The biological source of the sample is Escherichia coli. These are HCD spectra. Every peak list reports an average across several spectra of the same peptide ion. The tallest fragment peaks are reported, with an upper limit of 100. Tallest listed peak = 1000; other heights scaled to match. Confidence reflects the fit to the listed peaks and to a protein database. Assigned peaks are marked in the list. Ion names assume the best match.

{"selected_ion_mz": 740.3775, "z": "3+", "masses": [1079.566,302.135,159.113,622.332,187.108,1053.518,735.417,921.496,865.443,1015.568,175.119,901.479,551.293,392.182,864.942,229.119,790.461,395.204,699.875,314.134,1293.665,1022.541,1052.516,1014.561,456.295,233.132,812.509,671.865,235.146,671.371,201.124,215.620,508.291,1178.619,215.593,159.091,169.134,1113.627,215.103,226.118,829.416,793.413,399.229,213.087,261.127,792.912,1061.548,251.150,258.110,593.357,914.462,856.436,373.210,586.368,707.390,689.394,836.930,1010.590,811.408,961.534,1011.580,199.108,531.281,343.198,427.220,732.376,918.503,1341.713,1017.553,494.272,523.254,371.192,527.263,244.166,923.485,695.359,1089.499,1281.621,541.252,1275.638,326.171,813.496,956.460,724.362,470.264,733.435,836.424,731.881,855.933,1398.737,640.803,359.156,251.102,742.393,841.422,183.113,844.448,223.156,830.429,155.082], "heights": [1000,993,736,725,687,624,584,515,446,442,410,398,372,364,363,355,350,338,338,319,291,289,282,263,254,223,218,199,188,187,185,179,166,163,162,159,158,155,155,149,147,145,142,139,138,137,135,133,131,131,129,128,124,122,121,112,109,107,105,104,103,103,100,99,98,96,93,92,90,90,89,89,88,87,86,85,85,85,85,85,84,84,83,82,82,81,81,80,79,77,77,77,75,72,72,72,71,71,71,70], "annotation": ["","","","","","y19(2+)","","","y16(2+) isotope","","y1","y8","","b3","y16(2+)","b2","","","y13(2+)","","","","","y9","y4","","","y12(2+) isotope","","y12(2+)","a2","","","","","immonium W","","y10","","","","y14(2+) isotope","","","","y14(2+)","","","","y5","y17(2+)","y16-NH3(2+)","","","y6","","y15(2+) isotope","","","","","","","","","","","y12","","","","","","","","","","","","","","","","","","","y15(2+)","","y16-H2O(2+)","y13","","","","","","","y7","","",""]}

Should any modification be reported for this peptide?
No reportable modification.

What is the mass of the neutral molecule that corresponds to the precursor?
Take the m/z, subtract 1.00728, multiply what remains by 3, and you get 2218.111 Da.

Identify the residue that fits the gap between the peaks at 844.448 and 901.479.
Observed 57.031, residue mass 57.021, matched to glycine (G).

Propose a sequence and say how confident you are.
IDYVGSWGPMVLGHNHPAIR, probability 0.99

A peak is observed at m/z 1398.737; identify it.
You are looking at y13 at m/z 1398.737, which corresponds to the last 13 residues (GPMVLGHNHPAIR), charge 1+.

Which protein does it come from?
Glutamate-1-semialdehyde 2,1-aminomutase (hemL, P23893), residues 53 to 72.

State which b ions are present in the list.
b2 and b3.

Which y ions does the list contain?
y1, y4, y5, y6, y7, y8, y9, y10, y12, y13, y14, y15, y16, y17 and y19.